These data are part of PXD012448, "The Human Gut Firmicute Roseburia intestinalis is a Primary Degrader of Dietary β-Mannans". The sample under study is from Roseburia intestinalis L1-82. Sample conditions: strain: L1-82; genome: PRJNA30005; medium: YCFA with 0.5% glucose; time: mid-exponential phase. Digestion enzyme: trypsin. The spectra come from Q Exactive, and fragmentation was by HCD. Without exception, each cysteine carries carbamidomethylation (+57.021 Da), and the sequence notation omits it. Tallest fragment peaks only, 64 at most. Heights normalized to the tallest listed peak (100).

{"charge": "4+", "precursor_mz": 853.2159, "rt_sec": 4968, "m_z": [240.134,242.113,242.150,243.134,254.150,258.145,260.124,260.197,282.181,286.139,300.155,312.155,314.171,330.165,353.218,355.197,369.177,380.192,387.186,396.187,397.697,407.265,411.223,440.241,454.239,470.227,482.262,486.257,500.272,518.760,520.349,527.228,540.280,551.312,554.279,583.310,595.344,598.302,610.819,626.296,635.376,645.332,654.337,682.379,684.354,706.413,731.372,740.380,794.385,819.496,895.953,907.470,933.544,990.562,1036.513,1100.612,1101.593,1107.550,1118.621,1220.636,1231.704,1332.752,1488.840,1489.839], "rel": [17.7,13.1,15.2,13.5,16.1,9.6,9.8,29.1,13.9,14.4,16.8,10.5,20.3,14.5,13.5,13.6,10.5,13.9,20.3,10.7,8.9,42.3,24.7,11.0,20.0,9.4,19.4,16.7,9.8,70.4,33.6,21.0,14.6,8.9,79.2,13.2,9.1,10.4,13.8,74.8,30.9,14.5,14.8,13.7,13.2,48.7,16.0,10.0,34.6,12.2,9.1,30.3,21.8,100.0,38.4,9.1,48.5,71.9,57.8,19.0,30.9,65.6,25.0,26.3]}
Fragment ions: 260.197 y2, 407.265 y3, 520.349 y4, 635.376 y5, 706.413 y6, 819.496 y7, 933.544 y8, 990.562 y9, 1118.621 y10, 1231.704 y11, 1332.752 y12, 1488.840 y14, 243.134 b2, 380.192 b3, 527.228 b4, 626.296 b5, 794.385 b7, 397.697 b7^2+, 907.470 b8, 454.239 b8^2+, 1036.513 b9, 518.760 b9^2+, 1107.550 b10, 554.279 b10^2+, 1220.636 b11, 610.819 b11^2+, 654.337 b12^2+, 740.380 b14^2+, 1100.612 y10-H2O, 1101.593 y10-NH3, 645.332 b12-H2O^2+, 731.372 b14-H2O^2+, 895.953 b17-H2O^2+, 598.302 a5, 240.134 GVT-H2O internal, 242.113 SAT-H2O internal, 242.150 LQ internal, 258.145 GVT internal, 260.124 SAT internal, 282.181 PAL internal, 286.139 DLG internal, 300.155 LAD internal, 312.155 LTD-H2O internal, 314.171 ALE internal, 330.165 LTD internal, 387.186 TDLG internal, 411.223 PALE internal, 482.262 PALEA internal, 595.344 PALEAL internal, 1489.839 y14 isotope
Sequences that fit:
1. LEHM[Oxidation]VPALEALSATLTDLGVTLQGNLADLFLK 99%
Chemical formula: C153H253N37O48S; Error: +3.8 ppm; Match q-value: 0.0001